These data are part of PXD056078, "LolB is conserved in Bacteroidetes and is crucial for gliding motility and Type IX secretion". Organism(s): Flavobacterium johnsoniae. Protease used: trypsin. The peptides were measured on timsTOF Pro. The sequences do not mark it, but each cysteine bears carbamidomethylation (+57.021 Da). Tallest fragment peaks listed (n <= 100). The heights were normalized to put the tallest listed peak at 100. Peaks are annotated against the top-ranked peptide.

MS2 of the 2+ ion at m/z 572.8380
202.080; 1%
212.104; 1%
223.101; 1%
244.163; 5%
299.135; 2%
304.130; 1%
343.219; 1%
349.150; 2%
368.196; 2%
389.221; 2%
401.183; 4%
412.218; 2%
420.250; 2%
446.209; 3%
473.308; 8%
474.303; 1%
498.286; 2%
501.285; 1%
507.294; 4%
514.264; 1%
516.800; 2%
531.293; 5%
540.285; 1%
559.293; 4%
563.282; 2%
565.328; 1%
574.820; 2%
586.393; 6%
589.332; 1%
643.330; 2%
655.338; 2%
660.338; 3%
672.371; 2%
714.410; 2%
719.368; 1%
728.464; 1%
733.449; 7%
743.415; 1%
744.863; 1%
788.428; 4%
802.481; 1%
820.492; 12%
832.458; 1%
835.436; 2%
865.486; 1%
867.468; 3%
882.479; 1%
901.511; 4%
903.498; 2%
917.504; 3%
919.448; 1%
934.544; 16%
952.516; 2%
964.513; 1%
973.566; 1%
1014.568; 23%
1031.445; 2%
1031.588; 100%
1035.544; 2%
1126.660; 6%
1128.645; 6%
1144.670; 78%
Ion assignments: 244.163 y2 +PK | 473.308 y4 +TK | 586.393 y5 +I | 820.492 y7 +SF | 934.544 y8 +N | 1031.588 y9 +P | 412.218 b4 | 559.293 b5 +F | 672.371 b6 +I | 901.511 b8 +TK | 802.481 y7-H2O | 917.504 y8-NH3 | 1014.568 y9-NH3 | 507.294 y9-H2O^2+ | 655.338 b6-NH3 | 531.293 a5 | 1144.670 p | 202.080 int. NS | 212.104 int. PN | 299.135 int. PNS | 349.150 int. NSF | 660.338 int. PNSFIT
Best candidate: IPNSFITKPK
Probability: 0.99
Modified residues: none
Molecular formula: C54H89N13O14
Monoisotopic mass: 1143.6652 Da
Mass error: -3.3 ppm
Order not shown by the fragments: T7-K8, P9-K10